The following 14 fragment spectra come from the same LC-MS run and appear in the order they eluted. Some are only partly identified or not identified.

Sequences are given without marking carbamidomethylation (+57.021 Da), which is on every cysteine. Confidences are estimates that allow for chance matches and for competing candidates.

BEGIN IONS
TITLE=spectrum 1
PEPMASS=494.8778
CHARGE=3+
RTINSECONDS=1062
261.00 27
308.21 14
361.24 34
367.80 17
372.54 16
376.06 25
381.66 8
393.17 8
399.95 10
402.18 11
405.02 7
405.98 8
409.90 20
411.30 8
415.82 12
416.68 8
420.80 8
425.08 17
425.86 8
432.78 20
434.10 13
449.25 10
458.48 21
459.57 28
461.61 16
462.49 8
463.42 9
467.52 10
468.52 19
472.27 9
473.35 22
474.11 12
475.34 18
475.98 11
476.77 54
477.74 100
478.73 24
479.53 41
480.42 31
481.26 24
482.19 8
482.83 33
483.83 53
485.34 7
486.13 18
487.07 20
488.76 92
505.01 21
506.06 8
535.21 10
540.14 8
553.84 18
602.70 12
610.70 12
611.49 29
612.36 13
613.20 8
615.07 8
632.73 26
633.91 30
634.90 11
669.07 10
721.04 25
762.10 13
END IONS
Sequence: AM(ox)THASFSEEN(deam)NK, more likely than not, 80%; or AM(ox)THASFSEENN(deam)K, less likely, 20%
Too few site-determining ions to place the modification firmly.
Precursor neutral mass: 1481.612 Da
What each peak is (top candidate): {"y2 +NK": 261.00, "y3 +N(deam)": 376.06, "y4 +E": 505.01, "y5 +E": 633.91, "y6 +S": 721.04, "y6++": 361.24, "y8++ +SF": 477.74, "y11++ +THA": 632.73, "b6": 615.07, "b6++": 308.21, "b7 +F": 762.10, "b7++": 381.66, "b8++ +S": 425.08, "b11++ +EEN(deam)": 611.49, "precursor-H2O+++": 488.76, "y4 iso1": 506.06, "y5 iso1": 634.90}

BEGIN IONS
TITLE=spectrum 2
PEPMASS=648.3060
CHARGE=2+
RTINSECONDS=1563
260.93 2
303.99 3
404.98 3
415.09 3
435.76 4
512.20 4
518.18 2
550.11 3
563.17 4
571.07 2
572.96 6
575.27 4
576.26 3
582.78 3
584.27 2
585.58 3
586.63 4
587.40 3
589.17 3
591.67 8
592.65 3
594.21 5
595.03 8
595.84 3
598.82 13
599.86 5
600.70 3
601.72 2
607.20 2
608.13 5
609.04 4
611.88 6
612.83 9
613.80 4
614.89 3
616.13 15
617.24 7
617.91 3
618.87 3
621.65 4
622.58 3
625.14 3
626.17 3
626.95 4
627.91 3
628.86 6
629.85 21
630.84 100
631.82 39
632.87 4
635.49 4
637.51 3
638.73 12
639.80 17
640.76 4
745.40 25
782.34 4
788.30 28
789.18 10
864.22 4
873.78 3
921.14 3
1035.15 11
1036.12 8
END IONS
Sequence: LM(ox)GGGGSFSAGGPGK, less likely, 35%
Precursor neutral mass: 1294.597 Da
What each peak is: no assignments

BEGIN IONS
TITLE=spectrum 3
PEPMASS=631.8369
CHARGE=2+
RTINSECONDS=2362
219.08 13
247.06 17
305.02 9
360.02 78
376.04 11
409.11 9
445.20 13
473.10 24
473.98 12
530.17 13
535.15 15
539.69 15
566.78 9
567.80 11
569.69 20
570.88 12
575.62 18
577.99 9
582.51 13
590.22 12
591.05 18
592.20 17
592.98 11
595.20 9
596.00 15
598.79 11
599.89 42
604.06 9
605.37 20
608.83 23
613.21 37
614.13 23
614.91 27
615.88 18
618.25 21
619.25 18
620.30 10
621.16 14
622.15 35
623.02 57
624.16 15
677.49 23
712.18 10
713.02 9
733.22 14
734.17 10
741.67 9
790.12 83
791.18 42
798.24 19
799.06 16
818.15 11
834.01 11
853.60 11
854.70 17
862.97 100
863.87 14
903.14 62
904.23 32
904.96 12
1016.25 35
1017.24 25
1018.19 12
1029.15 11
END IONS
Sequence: M(ox)VILGEEVAASK, almost certain, 99%
Formula: C54H95N13O19S; Cleavages seen: 8 of 11; Precursor neutral mass: 1261.659 Da
What each peak is: {"y3 +ASK": 305.02, "y4 +A": 376.04, "y6 +EV": 604.06, "y7 +E": 733.22, "y8 +G": 790.12, "y9 +L": 903.14, "y10 +I": 1016.25, "b2 +M(ox)V": 247.06, "b3 +I": 360.02, "b4 +L": 473.10, "b5 +G": 530.17, "b10": 1029.15, "precursor-H2O++": 623.02, "y8 iso1": 791.18, "y9 iso1": 904.23, "y10 iso1": 1017.24}

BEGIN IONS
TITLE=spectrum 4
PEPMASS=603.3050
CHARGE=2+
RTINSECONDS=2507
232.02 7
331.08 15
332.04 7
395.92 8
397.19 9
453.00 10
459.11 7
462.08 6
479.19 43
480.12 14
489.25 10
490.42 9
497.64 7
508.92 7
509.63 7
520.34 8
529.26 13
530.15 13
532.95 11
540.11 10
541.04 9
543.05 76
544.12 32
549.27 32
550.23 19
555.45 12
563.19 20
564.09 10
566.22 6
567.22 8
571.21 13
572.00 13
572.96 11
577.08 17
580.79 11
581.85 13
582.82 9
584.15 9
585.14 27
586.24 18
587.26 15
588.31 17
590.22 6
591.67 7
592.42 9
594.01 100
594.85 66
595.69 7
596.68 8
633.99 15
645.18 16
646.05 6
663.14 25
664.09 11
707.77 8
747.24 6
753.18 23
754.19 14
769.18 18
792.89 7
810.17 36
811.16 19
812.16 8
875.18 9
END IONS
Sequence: FTM(ox)GPIPDVGR, almost certain, 99%
Formula: C53H84N14O16S; Cleavages seen: 6 of 10; Precursor neutral mass: 1204.595 Da
What each peak is: {"y2 +GR": 232.02, "y3 +V": 331.08, "y5 +PD": 543.05, "y7 +PI": 753.18, "y8 +G": 810.17, "y9++ +M(ox)": 479.19, "b3 +FTM(ox)": 395.92, "b4 +G": 453.00, "b6 +PI": 663.14, "b8 +PD": 875.18, "b6-H2O": 645.18, "precursor-H2O++": 594.01, "y5 iso1": 544.12, "b6-H2O iso1": 646.05, "b6 iso1": 664.09, "y7 iso1": 754.19, "y8 iso1": 811.16}

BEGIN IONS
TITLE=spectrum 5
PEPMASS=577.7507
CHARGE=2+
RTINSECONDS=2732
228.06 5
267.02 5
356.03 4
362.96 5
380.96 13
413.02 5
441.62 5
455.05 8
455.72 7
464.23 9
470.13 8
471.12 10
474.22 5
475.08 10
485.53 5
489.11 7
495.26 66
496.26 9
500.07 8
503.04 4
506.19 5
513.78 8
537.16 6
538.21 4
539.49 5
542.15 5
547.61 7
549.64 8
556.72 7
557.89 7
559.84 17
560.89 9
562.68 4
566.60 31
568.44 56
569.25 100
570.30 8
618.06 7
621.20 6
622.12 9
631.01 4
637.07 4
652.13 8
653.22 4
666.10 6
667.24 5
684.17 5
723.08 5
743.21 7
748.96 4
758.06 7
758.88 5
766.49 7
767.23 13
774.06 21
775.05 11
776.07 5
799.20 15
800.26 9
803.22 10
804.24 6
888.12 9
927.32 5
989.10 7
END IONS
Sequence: HM(ox)EGFGVNTF, highly likely, 90%
Formula: C51H71N13O16S; Cleavages seen: 5 of 9; Precursor neutral mass: 1153.487 Da
What each peak is: {"y3 +NTF": 380.96, "y5 +GV": 537.16, "y6 +F": 684.17, "b4": 471.12, "b5 +F": 618.06, "b7 +GV": 774.06, "b8 +N": 888.12, "b9 +T": 989.10, "b9++": 495.26, "y3-H2O": 362.96, "y6-H2O": 666.10, "y7-H2O": 723.08, "precursor-H2O++": 568.44, "b7 iso1": 775.05}

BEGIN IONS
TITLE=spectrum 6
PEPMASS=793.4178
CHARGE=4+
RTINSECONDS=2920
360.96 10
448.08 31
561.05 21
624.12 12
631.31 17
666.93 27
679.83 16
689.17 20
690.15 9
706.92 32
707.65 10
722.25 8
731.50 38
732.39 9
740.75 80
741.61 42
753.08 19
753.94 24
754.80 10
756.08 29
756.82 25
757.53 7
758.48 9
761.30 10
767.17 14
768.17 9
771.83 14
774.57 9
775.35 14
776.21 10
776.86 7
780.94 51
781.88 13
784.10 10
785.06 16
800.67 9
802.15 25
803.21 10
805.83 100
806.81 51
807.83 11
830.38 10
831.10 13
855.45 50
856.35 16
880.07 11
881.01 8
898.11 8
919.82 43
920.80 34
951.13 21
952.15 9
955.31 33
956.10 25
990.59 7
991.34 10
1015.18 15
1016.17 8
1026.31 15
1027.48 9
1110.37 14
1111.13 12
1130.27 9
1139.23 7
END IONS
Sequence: KPEVAVEPTPAAAAEVVVPEAEKPAETP(ox)AEK, more likely than not, 65%
Precursor neutral mass: 3169.642 Da
What each peak is: {"y5": 561.05, "y7 +AE": 761.30, "y13++": 706.92, "y15++ +VV": 805.83, "y16++ +V": 855.45, "y17++ +E": 919.82, "y18++ +A": 955.31, "y19++ +A": 990.59, "y20++ +A": 1026.31, "y22++ +PA": 1110.37, "y22+++": 740.75, "b6": 624.12, "b7 +E": 753.08, "b9 +PT": 951.13, "b15++": 731.50, "b16++ +V": 780.94, "b17++ +V": 830.38, "b18++ +V": 880.07, "b15-H2O++": 722.25, "b13++ or y18-H2O+++": 631.31, "b16-H2O++ or b23+++": 771.83, "b9 iso1": 952.15}

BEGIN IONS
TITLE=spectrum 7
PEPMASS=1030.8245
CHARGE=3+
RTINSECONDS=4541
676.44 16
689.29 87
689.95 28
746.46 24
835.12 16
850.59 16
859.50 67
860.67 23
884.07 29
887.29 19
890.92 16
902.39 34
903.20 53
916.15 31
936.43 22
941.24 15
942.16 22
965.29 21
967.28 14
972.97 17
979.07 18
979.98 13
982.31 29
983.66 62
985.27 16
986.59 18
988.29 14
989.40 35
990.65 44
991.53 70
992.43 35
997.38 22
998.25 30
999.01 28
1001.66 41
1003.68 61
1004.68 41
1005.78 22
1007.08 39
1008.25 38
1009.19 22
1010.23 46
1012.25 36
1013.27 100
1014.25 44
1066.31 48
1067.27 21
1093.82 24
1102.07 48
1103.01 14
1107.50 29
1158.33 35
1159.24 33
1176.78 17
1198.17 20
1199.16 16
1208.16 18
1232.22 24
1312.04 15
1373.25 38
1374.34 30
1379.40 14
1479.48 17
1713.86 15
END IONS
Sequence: NEGFVEVLAAQQSPENPNW(ox)FQGTADAVR, less likely, 35%
Precursor neutral mass: 3089.452 Da
What each peak is: {"y7": 689.29, "y13++": 746.46, "y15++ +PE": 859.50, "y16++ +S": 903.20, "y17++ +Q": 967.28, "y19++ +AQ": 1066.31, "y20++ +A": 1102.07, "y22++ +VL": 1208.16, "b9-H2O": 941.24, "b11 or y21++": 1158.33, "b25++ or b13": 1373.25}

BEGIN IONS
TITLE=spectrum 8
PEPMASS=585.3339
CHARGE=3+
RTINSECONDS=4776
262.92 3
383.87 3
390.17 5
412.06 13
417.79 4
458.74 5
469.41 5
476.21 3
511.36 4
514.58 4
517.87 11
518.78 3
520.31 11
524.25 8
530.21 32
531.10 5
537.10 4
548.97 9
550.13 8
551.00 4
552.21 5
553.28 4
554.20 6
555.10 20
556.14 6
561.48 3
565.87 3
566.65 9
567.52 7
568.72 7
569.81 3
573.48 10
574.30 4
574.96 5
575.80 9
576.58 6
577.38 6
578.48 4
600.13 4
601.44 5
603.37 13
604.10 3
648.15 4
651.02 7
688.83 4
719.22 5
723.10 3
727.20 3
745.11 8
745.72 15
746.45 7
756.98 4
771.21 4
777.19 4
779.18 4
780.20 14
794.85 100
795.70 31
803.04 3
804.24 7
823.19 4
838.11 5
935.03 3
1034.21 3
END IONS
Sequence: VIATGLPASPGAAVGQVVF, highly likely, 90%
Formula: C81H132N20O23; Cleavages seen: 4 of 18; Precursor neutral mass: 1752.980 Da
What each peak is: {"b6": 555.10, "b14++": 603.37, "b17++ +GQV": 745.72, "b18++ +V": 794.85, "b6 iso1": 556.14}

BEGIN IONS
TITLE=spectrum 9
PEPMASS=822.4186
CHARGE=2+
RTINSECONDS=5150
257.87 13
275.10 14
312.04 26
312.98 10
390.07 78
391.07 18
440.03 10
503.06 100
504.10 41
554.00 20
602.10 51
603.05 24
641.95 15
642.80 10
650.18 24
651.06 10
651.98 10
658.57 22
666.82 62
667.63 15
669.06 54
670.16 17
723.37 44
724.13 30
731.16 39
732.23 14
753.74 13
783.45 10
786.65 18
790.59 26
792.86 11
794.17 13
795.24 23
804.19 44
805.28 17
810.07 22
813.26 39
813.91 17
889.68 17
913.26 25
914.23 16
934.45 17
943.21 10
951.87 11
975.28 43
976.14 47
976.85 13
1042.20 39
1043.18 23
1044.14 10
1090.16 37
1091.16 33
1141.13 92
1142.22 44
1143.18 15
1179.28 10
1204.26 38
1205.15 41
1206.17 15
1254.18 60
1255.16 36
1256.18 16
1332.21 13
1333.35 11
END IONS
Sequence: (fo)-GILQNDPFEVLDQK, more likely than not, 80%
Precursor neutral mass: 1642.823 Da
What each peak is: {"y2 +QK": 275.10, "y3 +D": 390.07, "y4 +L": 503.06, "y5 +V": 602.10, "y6 +E": 731.16, "y8 +PF": 975.28, "y9 +D": 1090.16, "y10 +N": 1204.26, "y11 +Q": 1332.21, "y11++": 666.82, "y12++ +L": 723.37, "b3 +(fo)-GIL": 312.04, "b4 +Q": 440.03, "b5 +N": 554.00, "b6 +D": 669.06, "b8 +PF": 913.26, "b9 +E": 1042.20, "b10 +V": 1141.13, "b11 +L": 1254.18, "y2-NH3": 257.87, "precursor-H2O++": 813.26, "y3 iso1": 391.07, "y4 iso1": 504.10, "y5 iso1": 603.05, "b6 iso1": 670.16, "y6 iso1": 732.23, "b8 iso1": 914.23, "b9 iso1": 1043.18, "b10 iso1": 1142.22, "b11 iso1": 1255.16, "y11 iso1": 1333.35}

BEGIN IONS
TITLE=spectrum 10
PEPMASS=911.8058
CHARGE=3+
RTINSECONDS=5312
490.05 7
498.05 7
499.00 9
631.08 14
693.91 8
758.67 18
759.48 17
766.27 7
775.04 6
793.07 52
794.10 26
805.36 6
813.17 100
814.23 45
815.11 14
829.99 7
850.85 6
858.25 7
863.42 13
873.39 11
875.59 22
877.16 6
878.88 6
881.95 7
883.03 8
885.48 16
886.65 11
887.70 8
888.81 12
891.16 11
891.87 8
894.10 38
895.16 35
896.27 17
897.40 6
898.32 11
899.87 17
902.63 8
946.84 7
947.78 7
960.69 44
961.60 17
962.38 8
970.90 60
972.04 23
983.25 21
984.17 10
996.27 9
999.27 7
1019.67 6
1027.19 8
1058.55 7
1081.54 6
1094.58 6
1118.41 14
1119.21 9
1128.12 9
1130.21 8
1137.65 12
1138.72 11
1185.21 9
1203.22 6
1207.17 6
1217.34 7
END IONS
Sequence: AEEPAPVVTPEEVSIW(ox)GIPLLADER, less likely, 35%
Precursor neutral mass: 2732.396 Da
What each peak is: {"y4": 490.05, "y7 +PLL": 813.17, "y9 +GI": 983.25, "y10 +W(ox)": 1185.21, "y17++": 970.90, "y20++ +PVV": 1118.41, "b5": 498.05, "b8 +PVV": 793.07, "b9 +T": 894.10, "b16++": 875.59, "b18++ +GI": 960.69, "b8 iso1": 794.10, "y7 iso1": 814.23, "y9 iso1": 984.17}

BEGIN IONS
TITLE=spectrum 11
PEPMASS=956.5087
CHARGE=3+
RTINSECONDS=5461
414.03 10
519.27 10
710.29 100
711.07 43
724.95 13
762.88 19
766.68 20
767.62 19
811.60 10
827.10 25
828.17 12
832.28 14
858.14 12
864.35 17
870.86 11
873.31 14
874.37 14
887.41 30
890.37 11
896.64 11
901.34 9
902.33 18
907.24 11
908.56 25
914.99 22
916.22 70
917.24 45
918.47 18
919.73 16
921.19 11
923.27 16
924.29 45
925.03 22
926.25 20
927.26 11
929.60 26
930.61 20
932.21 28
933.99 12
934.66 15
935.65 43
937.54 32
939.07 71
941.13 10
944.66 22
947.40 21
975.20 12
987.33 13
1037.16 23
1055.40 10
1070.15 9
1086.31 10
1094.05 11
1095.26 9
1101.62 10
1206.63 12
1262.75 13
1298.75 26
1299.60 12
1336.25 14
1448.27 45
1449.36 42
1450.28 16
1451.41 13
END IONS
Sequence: GYVAEIFGTHFLLPDLGPIGAN(deam)GLAAPR, less likely, 35%
Precursor neutral mass: 2866.504 Da
What each peak is: {"y4": 414.03, "y9": 827.10, "y11 +PI": 1037.16, "y11++": 519.27, "y15++": 710.29, "y16++ +L": 766.68, "y18++ +FL": 896.64, "y27+++": 937.54, "b13": 1448.27, "b16++ +PDL": 887.41, "b17++ +G": 916.22, "b25++": 1262.75, "b26++ +A": 1298.75, "y10-NH3": 923.27, "y9 iso1": 828.17, "b13 iso1": 1449.36}

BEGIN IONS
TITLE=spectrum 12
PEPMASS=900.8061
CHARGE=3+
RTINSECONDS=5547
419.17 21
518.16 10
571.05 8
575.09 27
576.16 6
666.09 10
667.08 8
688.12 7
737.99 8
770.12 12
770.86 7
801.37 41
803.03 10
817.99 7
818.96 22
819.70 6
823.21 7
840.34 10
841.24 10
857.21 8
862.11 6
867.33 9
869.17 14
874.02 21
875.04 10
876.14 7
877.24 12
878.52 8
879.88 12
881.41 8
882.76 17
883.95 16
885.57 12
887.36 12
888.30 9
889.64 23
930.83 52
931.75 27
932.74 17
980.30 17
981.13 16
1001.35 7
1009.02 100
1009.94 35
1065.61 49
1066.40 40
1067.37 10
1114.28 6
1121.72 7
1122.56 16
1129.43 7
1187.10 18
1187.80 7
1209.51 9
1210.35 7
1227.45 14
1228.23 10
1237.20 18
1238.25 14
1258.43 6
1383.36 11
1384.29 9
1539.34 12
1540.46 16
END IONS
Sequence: LNTEILGVSVDSVFSHLAWIQTDR, highly likely, 90%
Formula: C121H190N32O38; Cleavages seen: 9 of 23; Precursor neutral mass: 2699.396 Da
What each peak is: {"y7": 889.64, "y15++": 887.36, "y16++ +S": 930.83, "y17++ +V": 980.30, "y18++ +G": 1009.02, "y19++ +L": 1065.61, "y21++ +EI": 1187.10, "y22++ +T": 1237.20, "b8": 840.34, "b14++": 737.99, "y6-NH3": 801.37, "y9-H2O": 1121.72, "y10-NH3": 1209.51, "y15-H2O++": 878.52, "y9-NH3 or y20++": 1122.56, "y10-NH3 iso1": 1210.35}

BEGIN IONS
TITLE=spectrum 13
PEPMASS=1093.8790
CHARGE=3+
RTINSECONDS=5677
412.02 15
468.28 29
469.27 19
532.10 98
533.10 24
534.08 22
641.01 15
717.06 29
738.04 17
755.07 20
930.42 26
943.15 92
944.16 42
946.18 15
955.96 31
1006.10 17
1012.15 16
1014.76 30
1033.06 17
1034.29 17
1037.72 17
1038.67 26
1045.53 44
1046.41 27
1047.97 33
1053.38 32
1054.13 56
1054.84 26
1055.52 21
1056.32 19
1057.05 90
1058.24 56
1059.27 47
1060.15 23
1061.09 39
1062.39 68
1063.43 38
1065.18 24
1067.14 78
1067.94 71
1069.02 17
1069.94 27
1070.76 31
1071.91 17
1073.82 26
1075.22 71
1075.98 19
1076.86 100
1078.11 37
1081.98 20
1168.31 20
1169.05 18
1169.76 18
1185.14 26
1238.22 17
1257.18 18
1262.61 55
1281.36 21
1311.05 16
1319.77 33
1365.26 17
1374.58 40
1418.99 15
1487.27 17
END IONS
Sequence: SNAPGTLNPELYLQFLTSFQNPEGQPM(ox)LR at M+1, highly likely, 85%
Formula: C146H224N38O46S; Cleavages seen: 9 of 28; Precursor neutral mass: 3278.615 Da (M+1 peak)
What each peak is: {"y4": 532.10, "y6 +GQ": 717.06, "y8 +PE": 943.15, "y9 +N": 1057.05, "y10 +Q": 1185.14, "y21++": 1262.61, "y22++ +N": 1319.77, "b7": 641.01, "b8 +N": 755.07, "b12": 1257.18, "b17++": 930.42, "b19++ +SF": 1047.97, "b23++": 1281.36, "b25++ +GQ": 1374.58, "b8-NH3": 738.04, "b21++ or y10-NH3": 1168.31, "y4 iso1": 533.10, "y8 iso1": 944.16, "y9 iso1": 1058.24}

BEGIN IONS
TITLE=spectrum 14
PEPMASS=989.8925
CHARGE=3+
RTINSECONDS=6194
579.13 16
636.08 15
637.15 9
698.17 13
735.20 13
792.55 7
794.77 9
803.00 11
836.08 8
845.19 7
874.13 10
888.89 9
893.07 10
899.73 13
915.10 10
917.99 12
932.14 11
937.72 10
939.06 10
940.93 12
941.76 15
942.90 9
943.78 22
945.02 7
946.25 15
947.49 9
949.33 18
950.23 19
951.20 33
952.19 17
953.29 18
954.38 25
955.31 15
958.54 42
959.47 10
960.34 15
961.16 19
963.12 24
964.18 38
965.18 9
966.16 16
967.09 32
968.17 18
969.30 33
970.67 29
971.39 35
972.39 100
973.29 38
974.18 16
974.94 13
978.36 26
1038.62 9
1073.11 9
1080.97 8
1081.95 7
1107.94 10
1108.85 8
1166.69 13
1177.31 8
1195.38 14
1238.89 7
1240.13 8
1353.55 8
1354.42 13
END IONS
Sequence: none found
Precursor neutral mass: 2966.656 Da

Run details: Proteolysis was carried out with trypsin. Fragmentation was carried out by CID. Fragment masses are of low resolution, good to about 0.5 m/z.